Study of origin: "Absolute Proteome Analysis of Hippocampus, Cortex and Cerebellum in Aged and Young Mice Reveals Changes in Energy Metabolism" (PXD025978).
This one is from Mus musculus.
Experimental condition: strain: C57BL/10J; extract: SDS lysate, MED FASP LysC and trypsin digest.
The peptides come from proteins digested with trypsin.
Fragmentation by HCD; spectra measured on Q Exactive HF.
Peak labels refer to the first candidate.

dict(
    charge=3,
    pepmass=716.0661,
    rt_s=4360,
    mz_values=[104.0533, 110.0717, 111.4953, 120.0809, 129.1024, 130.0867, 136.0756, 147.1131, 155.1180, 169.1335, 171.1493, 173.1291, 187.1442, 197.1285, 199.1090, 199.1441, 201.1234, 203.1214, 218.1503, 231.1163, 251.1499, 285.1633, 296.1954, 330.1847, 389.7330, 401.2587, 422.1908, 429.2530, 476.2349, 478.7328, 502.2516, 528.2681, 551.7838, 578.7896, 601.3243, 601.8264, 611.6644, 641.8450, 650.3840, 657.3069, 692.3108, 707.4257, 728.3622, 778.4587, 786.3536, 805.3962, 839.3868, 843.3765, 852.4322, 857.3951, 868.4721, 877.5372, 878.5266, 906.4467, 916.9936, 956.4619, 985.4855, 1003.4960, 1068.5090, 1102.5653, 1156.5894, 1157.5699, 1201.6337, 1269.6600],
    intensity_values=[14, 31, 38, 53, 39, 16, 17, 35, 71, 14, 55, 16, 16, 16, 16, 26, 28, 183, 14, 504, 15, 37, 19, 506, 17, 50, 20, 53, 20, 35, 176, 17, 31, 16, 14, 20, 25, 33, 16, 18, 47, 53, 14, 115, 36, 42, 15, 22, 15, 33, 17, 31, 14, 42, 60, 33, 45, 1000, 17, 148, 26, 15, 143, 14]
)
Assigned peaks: y(1) = 147.1131, y(6) = 707.4257, y(7) = 778.4587, y(7)++ = 389.7330, y(8) = 877.5372, y(17)++ = 868.4721, y(18)++ = 916.9936, y(18)+++ = 611.6644, b(2) = 201.1234, b(12) = 1156.5894, b(12)++ = 578.7896, b(13) = 1269.6600, y(1)-H2O = 129.1024, y(1)-NH3 = 130.0867, b(3)-H2O = 296.1954, a(2) = 173.1291, imm H = 110.0717, imm Y = 136.0756
Putative peptide: LSLPPHEGPGGNLVAGALYRK, 90%
PTMs: none
Formula: C97H156N28O27
Calculated mass: 2145.1695 Da
Precursor error: +3.3 ppm
Explained intensity: 13%
Backbone bonds with an ion: 8 of 20
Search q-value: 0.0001
Source protein: Dynactin subunit 1 (Dctn1, O08788)
Position in protein: 1134-1154
Organism: Mus musculus
Observed mass: 2145.176 Da